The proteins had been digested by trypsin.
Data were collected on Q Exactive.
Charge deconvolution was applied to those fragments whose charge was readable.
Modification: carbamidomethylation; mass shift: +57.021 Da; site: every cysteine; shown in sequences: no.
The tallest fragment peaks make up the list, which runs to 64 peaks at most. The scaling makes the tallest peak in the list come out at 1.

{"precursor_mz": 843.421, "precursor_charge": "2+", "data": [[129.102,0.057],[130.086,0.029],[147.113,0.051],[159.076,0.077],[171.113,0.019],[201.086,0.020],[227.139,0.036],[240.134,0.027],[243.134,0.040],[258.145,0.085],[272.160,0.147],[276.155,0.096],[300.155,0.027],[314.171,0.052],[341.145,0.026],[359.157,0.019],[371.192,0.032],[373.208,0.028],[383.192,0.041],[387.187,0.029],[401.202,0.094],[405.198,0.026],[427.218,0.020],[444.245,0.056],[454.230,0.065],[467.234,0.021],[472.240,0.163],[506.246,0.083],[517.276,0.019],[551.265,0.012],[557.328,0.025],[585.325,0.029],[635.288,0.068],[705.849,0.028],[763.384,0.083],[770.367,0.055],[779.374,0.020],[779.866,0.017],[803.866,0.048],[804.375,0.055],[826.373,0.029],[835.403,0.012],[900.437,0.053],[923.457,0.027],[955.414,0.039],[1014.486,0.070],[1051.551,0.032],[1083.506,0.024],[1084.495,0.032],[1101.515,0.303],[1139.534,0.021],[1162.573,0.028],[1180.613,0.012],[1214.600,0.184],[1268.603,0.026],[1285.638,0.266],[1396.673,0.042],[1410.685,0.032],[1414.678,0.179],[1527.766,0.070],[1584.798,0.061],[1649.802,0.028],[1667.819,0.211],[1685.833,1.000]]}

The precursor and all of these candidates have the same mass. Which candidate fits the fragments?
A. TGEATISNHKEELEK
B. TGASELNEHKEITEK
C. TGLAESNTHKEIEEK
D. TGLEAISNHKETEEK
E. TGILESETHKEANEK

Choose D, TGLEAISNHKETEEK. Tally of matched b and y ions: 9 for A, 8 for B, 13 for C, 25 for D and 10 for E.

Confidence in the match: 99%
Assignments: 147.113: y(1); 276.155: y(2); 405.198: y(3); 506.246: y(4); 635.288: y(5); 763.384: y(6); 900.437: y(7); 1014.486: y(8); 1101.515: y(9); 551.265: y(9)++; 1214.600: y(10); 1285.638: y(11); 1414.678: y(12); 1527.766: y(13); 1584.798: y(14); 159.076: b(2); 272.160: b(3); 401.202: b(4); 472.240: b(5); 585.325: b(6); 923.457: b(9); 1051.551: b(10); 1410.685: b(13); 705.849: b(13)++; 770.367: b(14)++; 129.102: y(1)-H2O; 130.086: y(1)-NH3; 258.145: y(2)-H2O; 387.187: y(3)-H2O; 1083.506: y(9)-H2O; 1084.495: y(9)-NH3; 1268.603: y(11)-NH3; 1396.673: y(12)-H2O; 383.192: b(4)-H2O; 454.230: b(5)-H2O; 517.276: b(10)-H2O++; 373.208: a(4); 444.245: a(5); 557.328: a(6); 1685.833: parent; 171.113: internal-GL; 201.086: internal-EA; 243.134: internal-LE; 300.155: internal-GLE; 314.171: internal-LEA; 371.192: internal-GLEA; 467.234: internal-SNHK